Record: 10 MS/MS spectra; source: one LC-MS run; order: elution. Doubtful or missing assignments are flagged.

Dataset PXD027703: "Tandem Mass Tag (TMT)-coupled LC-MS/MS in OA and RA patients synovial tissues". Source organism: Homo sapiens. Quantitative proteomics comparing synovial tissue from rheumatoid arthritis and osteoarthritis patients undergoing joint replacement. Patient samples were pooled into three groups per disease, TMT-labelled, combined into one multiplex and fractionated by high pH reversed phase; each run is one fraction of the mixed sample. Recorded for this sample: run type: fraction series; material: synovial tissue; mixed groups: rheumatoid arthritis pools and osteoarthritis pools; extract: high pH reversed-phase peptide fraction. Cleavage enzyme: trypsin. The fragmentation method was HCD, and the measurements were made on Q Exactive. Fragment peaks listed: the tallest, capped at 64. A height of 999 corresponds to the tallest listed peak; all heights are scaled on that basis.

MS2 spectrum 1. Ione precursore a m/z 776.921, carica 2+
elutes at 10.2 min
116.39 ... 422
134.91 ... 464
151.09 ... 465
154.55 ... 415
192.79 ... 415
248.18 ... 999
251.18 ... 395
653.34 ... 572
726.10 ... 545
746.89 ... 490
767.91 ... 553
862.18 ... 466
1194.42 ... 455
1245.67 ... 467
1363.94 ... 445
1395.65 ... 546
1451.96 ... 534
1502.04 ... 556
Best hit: unassigned

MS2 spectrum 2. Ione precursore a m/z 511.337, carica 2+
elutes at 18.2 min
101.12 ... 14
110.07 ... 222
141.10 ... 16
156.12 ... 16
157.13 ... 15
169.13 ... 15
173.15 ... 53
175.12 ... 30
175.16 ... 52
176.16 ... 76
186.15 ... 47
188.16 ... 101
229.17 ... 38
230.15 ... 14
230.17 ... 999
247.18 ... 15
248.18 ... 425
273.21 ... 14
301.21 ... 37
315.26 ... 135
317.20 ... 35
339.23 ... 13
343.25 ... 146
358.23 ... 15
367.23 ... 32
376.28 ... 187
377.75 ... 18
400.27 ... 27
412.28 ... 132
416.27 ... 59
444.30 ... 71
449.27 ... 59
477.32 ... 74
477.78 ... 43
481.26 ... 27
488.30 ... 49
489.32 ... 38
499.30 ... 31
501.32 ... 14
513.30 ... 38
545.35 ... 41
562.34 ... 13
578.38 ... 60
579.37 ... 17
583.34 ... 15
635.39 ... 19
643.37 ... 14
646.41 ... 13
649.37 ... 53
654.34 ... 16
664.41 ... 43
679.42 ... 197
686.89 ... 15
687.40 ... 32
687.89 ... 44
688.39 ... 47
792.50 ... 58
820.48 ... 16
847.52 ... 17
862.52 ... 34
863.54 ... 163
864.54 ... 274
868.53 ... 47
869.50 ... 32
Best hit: none found

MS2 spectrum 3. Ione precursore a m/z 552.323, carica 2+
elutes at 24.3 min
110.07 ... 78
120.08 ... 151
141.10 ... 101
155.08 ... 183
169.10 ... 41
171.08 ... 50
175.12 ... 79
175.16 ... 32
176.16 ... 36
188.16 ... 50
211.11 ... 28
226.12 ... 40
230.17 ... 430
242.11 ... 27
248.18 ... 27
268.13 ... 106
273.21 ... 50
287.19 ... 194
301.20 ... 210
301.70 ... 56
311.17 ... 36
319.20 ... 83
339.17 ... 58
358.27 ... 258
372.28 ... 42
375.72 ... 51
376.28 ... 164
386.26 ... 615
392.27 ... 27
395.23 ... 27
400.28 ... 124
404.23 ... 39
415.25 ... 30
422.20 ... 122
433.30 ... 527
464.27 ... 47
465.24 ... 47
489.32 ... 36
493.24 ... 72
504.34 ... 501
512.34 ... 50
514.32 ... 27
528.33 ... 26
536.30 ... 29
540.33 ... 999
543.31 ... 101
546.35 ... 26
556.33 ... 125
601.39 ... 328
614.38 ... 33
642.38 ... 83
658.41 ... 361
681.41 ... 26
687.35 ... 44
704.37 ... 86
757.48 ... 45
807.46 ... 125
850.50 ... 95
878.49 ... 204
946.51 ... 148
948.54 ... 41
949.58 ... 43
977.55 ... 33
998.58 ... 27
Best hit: (tmt)-AVPPSFTR [60%]
Peak annotations: [(120.08, "Imm-F"), (175.12, "y1"), (230.17, "cleaved tag"), (273.21, "a1"), (372.28, "a2"), (400.28, "b2"), (493.24, "y4-17"), (681.41, "b5"), (687.35, "y6-17"), (704.37, "y6")]

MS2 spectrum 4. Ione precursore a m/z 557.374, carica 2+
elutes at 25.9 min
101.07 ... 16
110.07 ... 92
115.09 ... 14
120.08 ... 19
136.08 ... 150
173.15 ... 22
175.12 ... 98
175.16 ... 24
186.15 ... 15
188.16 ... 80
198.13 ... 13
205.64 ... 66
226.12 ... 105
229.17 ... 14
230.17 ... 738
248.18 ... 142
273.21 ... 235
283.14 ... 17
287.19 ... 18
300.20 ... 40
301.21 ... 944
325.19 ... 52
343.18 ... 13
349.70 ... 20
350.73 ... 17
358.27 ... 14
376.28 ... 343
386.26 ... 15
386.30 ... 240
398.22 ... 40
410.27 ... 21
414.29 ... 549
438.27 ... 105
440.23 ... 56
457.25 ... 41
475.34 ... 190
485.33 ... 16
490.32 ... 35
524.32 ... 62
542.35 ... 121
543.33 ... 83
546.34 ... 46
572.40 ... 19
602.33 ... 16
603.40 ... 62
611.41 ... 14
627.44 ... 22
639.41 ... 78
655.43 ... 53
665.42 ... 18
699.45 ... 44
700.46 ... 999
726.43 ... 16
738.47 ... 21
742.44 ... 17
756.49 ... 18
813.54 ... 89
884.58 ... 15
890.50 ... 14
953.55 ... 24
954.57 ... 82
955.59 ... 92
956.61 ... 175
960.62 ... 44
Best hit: no confident match

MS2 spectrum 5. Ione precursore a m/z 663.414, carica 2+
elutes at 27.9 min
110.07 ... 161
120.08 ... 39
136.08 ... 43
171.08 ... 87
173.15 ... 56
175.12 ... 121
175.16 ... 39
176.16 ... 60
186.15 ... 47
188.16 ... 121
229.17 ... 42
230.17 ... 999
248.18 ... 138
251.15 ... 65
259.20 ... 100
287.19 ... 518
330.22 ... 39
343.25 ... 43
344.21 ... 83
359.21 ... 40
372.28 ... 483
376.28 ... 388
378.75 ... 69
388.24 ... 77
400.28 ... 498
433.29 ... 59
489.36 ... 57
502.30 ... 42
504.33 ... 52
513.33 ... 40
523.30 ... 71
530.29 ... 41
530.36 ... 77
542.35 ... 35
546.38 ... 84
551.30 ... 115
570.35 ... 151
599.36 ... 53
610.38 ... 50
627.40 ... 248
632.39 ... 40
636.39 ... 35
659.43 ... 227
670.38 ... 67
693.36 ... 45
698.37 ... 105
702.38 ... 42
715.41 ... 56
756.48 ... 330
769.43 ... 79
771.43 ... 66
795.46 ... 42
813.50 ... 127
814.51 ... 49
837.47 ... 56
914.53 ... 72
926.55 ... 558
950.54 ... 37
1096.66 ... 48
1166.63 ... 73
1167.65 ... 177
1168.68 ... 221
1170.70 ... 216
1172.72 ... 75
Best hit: no confident match

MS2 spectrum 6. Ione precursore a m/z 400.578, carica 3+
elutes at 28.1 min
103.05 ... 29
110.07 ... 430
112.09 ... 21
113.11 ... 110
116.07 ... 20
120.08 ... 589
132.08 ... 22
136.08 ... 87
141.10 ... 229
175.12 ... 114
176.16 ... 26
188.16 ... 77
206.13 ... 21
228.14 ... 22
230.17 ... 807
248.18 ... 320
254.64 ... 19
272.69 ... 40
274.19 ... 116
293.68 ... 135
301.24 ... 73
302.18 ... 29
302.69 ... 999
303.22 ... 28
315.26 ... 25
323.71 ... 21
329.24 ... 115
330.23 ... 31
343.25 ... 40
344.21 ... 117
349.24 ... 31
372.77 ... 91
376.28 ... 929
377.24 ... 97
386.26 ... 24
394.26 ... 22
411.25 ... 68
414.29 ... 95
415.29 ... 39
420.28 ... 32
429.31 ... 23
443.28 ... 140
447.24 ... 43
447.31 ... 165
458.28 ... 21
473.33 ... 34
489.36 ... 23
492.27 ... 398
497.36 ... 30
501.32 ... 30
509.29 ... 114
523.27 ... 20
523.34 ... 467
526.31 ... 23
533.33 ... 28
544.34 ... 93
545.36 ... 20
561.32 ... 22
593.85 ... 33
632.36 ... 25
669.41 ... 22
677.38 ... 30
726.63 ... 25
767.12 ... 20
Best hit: no reliable match

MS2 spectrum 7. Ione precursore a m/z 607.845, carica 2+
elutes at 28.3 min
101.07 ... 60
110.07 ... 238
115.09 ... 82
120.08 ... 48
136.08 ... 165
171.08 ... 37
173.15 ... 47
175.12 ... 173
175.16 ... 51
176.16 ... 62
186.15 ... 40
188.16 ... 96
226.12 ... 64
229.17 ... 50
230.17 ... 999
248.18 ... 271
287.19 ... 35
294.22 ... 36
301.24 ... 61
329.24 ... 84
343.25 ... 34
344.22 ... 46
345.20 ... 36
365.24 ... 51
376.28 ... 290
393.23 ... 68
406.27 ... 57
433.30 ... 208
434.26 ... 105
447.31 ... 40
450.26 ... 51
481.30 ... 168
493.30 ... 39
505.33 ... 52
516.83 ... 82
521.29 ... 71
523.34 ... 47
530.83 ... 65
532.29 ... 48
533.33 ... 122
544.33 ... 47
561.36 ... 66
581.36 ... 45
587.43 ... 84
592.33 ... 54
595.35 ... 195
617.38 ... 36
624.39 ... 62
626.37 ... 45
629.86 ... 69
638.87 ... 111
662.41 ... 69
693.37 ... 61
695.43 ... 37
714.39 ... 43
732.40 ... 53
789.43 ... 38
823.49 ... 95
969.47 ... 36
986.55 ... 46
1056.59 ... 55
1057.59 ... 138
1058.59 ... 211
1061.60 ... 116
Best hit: not identified

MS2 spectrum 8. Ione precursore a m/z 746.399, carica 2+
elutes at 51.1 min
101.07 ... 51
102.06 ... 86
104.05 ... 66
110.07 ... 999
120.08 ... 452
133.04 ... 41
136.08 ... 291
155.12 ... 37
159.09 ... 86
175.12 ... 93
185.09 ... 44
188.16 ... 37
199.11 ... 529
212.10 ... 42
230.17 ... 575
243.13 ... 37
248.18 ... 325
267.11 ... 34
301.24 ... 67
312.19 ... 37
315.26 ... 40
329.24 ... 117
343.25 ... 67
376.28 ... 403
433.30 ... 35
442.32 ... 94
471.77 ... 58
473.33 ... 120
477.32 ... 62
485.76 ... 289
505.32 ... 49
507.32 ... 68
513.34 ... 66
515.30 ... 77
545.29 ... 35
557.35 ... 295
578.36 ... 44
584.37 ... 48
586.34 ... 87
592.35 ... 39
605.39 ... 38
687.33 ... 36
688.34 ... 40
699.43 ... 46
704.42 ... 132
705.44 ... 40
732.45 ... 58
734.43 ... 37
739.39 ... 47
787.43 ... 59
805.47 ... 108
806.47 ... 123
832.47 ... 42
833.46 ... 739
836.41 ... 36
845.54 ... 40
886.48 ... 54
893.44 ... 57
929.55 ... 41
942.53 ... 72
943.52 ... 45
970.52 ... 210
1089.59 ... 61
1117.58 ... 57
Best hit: unidentified

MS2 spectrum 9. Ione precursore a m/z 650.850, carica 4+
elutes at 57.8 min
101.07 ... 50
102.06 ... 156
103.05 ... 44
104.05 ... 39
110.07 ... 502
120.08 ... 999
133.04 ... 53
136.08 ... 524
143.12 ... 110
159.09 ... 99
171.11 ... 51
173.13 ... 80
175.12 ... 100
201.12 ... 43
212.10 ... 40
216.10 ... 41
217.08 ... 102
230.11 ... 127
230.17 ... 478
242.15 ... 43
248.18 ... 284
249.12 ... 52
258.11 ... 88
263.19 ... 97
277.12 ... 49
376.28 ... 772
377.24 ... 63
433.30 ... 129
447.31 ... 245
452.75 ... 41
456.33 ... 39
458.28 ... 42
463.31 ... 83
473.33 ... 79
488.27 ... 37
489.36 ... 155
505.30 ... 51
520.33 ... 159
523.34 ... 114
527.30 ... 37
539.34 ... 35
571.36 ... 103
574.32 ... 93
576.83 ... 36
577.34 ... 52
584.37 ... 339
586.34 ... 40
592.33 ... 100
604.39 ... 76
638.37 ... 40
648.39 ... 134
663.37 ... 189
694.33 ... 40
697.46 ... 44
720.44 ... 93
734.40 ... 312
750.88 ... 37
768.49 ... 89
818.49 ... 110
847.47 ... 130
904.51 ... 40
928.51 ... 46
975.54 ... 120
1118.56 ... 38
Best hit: no peptide assigned

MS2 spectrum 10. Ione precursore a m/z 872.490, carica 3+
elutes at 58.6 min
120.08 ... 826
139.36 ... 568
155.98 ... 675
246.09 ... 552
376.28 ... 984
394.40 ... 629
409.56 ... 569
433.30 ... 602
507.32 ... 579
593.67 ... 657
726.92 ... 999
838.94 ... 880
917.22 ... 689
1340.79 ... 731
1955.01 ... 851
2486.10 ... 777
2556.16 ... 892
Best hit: none found